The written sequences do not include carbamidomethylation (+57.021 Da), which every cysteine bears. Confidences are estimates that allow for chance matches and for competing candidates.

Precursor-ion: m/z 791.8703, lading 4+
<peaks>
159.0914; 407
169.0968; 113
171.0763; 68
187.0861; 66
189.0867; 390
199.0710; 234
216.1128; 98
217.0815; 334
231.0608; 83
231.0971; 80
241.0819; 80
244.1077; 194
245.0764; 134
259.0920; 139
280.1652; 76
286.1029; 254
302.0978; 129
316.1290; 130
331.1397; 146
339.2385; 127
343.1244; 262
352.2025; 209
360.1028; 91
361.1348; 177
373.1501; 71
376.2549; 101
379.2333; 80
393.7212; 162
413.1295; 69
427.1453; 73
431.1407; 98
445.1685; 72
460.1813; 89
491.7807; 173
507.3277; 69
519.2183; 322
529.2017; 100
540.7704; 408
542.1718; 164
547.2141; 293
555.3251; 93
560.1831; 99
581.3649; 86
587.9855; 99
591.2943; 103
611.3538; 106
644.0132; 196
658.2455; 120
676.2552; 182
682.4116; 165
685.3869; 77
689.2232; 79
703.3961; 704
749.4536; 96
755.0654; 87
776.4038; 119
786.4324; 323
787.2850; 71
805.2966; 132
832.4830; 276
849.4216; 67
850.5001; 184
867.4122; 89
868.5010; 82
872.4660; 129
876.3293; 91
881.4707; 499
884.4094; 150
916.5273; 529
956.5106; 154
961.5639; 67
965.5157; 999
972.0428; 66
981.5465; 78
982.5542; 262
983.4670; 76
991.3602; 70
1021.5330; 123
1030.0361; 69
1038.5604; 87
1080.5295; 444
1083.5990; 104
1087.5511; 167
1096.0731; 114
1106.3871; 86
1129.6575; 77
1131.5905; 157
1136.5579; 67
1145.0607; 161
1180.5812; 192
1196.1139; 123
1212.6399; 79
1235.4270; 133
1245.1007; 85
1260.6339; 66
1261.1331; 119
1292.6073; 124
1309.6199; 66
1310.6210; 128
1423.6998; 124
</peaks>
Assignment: DTSGWEEADDEPAPIKIETPVT[Phospho]PTETKK
Estimated probability: 0.99
Alternatives: -
Molecular formula: C134H211N32O54P | Calculated mass: 3163.4486 Da | Intensity explained: 88% | Backbone bonds with an ion: 18 of 27 | Precursor neutral mass: 3163.452 Da | Stretches of unproven order: D1-T2, S3-G4, P12-A13, P14-I15, P20-V21, P23-E25, T26-K28
Explained peaks: [(159.0914, "Imm-W"), (169.0968, "int PA"), (189.0867, "a2"), (199.0710, "b2-H2O"), (216.1128, "int GW-CO"), (217.0815, "b2"), (231.0608, "int DD"), (231.0971, "int ET"), (241.0819, "int EE-H2O"), (244.1077, "int GW"), (245.0764, "int DE"), (259.0920, "int EE"), (286.1029, "b3-H2O"), (302.0978, "int ADD"), (316.1290, "int WE"), (331.1397, "int SGW"), (339.2385, "int PIK"), (343.1244, "b4-H2O"), (352.2025, "y6++"), (360.1028, "int DDE"), (361.1348, "b4"), (373.1501, "int GWE"), (376.2549, "y3"), (379.2333, "int PAPI"), (393.7212, "y7-H3PO4++"), (431.1407, "int EADD"), (445.1685, "int WEE"), (460.1813, "int SGWE"), (491.7807, "y9-H3PO4++"), (507.3277, "int PAPIK"), (519.2183, "a5"), (529.2017, "b5-H2O"), (540.7704, "y9++"), (547.2141, "b5"), (581.3649, "int PIKIE"), (587.9855, "y15+++"), (591.2943, "y10++"), (644.0132, "y17+++"), (658.2455, "b6-H2O"), (676.2552, "b6"), (682.4116, "int PIKIET"), (685.3869, "y6-H2O"), (703.3961, "y6"), (776.4038, "y13++"), (786.4324, "y7-H3PO4"), (787.2850, "b7-H2O"), (805.2966, "b7"), (832.4830, "y15-H3PO4++"), (872.4660, "y15-H2O++"), (876.3293, "b8"), (881.4707, "y15++"), (884.4094, "y7"), (916.5273, "y17-H3PO4++"), (956.5106, "y17-H2O++"), (965.5157, "y17++"), (982.5542, "y9-H3PO4"), (991.3602, "b9"), (1021.5330, "y18-NH3++"), (1030.0361, "y18++"), (1038.5604, "y19-H3PO4++"), (1080.5295, "y9"), (1083.5990, "y10-H3PO4"), (1087.5511, "y19++"), (1096.0731, "y20-H3PO4++"), (1106.3871, "b10"), (1131.5905, "y21-H3PO4++"), (1136.5579, "y20-NH3++"), (1145.0607, "y20++"), (1180.5812, "y21++"), (1196.1139, "y22-H3PO4++"), (1212.6399, "y11-H3PO4"), (1235.4270, "b11"), (1245.1007, "y22++"), (1260.6339, "y23-H3PO4++"), (1261.1331, "y23-H3PO4++ isotope"), (1292.6073, "y11-H2O"), (1309.6199, "y23++"), (1310.6210, "y11"), (1423.6998, "y12")]

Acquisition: The study covers Saccharomyces cerevisiae and Homo sapiens. Conditions of this sample: extract: phosphopeptides (Fe(III)-IMAC enrichment). The instrument in this experiment was Orbitrap Fusion Lumos.